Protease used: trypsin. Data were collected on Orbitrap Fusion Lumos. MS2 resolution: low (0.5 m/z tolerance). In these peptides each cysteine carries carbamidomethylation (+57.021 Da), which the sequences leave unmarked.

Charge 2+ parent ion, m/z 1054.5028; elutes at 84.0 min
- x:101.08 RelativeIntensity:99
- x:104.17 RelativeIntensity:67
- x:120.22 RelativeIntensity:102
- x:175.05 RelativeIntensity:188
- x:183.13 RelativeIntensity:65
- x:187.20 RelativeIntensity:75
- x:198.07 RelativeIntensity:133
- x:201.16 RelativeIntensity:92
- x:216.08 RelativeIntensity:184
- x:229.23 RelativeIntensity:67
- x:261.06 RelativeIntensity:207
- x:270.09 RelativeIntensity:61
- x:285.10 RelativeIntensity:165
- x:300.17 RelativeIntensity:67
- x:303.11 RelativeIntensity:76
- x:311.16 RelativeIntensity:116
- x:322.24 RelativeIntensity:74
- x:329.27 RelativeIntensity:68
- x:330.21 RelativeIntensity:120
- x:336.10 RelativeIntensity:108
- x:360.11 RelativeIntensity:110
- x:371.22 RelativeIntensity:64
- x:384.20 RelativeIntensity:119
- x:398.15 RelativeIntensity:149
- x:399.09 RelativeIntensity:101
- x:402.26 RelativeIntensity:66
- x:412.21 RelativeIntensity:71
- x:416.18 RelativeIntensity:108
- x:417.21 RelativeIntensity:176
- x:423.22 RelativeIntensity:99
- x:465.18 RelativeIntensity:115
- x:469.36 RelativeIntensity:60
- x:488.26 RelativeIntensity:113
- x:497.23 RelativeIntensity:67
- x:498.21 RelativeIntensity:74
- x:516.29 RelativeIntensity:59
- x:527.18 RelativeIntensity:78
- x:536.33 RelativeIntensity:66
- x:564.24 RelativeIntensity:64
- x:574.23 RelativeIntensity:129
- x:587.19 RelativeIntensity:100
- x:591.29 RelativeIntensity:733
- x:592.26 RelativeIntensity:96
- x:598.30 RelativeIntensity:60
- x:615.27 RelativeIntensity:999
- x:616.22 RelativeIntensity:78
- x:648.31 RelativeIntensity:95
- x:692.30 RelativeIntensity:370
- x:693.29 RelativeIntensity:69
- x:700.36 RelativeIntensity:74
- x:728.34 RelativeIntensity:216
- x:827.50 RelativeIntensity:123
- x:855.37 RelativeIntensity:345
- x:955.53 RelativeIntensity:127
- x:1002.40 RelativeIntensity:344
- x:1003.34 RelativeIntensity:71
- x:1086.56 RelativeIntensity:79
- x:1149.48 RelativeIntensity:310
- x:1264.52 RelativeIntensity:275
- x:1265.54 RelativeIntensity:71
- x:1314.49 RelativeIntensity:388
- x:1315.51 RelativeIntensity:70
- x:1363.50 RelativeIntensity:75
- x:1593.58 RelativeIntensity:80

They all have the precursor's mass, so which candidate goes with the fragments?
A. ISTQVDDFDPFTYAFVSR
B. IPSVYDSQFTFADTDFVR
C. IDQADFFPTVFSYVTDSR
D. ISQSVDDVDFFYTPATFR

Answer: D
Match counts for b and y ions: 3 for A, 2 for B, 3 for C and 14 for D.

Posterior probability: 0.99
Marked peaks:
- 120.22: imm. F
- 175.05: y1+
- 183.13: b2-H2O+
- 201.16: b2+
- 311.16: b3-H2O+
- 322.24: y2+
- 329.27: b3+
- 398.15: b4-H2O+
- 416.18: b4+
- 423.22: y3+
- 497.23: b5-H2O+
- 498.21: b5-NH3+
- 574.23: y5-NH3+
- 591.29: y5+
- 592.26: y5+ 13C
- 692.30: y6+
- 693.29: y6+ 13C
- 728.34: b7-NH3+
- 855.37: y7+
- 1002.40: y8+
- 1003.34: y8+ 13C
- 1149.48: y9+
- 1264.52: y10+
- 1265.54: y10+ 13C
- 1363.50: y11+
- 1593.58: y13+